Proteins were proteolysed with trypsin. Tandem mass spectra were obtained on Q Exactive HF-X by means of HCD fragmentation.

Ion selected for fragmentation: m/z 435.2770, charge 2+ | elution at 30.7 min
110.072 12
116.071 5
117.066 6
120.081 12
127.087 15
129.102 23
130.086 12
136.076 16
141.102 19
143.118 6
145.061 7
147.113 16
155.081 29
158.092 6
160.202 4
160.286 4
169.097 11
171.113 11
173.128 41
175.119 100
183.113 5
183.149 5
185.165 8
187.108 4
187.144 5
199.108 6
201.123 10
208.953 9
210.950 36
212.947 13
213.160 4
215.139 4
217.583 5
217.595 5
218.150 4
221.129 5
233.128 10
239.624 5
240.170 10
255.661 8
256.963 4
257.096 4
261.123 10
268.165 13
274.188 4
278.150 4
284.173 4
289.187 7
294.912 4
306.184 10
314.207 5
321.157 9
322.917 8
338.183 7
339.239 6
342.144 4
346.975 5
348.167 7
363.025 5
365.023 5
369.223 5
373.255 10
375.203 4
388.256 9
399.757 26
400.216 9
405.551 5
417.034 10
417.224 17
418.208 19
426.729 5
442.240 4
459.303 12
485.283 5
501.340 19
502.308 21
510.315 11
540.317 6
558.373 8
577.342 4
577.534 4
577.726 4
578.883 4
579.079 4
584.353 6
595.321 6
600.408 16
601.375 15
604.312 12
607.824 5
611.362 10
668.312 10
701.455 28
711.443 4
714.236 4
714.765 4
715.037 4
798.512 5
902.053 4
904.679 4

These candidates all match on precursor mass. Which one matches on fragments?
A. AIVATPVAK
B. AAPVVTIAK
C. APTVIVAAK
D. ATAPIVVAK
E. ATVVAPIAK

C, namely APTVIVAAK.

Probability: 0.99
What each peak is:
ion	m/z
y1	147.113
y2	218.150
y3	289.187
y4	388.256
y5	501.340
y6	600.408
y7	701.455
y8	798.512
y8++	399.757
b2	169.097
y1-H2O	129.102
y1-NH3	130.086
y2-NH3	201.123
a2	141.102